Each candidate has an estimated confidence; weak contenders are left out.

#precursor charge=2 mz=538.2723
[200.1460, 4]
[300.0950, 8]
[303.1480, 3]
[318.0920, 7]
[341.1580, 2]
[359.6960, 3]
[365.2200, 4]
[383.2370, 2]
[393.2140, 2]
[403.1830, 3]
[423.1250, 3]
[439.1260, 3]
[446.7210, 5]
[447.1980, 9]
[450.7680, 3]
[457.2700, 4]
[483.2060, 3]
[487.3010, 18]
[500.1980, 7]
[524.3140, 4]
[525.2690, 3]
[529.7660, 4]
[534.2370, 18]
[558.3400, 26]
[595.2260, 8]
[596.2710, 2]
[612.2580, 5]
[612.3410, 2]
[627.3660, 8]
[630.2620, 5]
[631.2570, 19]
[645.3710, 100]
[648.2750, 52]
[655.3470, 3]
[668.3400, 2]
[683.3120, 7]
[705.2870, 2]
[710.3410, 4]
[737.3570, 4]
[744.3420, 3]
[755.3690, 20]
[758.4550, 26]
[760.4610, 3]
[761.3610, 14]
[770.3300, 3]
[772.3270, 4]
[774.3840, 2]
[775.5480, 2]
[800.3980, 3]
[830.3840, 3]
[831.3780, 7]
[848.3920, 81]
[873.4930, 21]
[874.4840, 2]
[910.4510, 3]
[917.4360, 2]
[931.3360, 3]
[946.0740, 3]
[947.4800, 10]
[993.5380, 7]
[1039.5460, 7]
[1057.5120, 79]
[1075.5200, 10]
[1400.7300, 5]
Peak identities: y4 487.3010 | y5 +A 558.3400 | y6 +S 645.3710 | y7 +L 758.4550 | y8 +D 873.4930 | b3 +DSD 318.0920 | y6-H2O 627.3660 | b5-H2O 500.1980 | b8-H2O 770.3300 | precursor-NH3++ 529.7660 | int SDLS 403.1830
Assignment: DSDLSAAQLR (99%)
Chemical formula: C43H74N14O18; Calculated monoisotopic mass: 1074.5306 Da; Mass error: -0.5 ppm; Matched intensity: 32%; Bonds covered: 5 of 9; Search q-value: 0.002; Protein: Uncharacterized protein (AM587_10015876, W2LD83); Organism: Phytophthora nicotianae; Precursor neutral mass: 1074.530 Da; Residues whose order the peaks leave open: D1-S2, A7-R10

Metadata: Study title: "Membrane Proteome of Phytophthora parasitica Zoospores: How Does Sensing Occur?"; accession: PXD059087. Sample source (organism): Phytophthora nicotianae. Conditions of this sample: material: zoospore flagella membrane fraction; time: zoospore stage; medium: V8 liquid medium, then 2% water agar for 7 days, zoospores released in water; extract: membrane-enriched (Mem-PER), SDS-PAGE gel band in-gel tryptic digest. Protease for the digest: trypsin. The mass spectrometer used for acquisition was timsTOF Pro.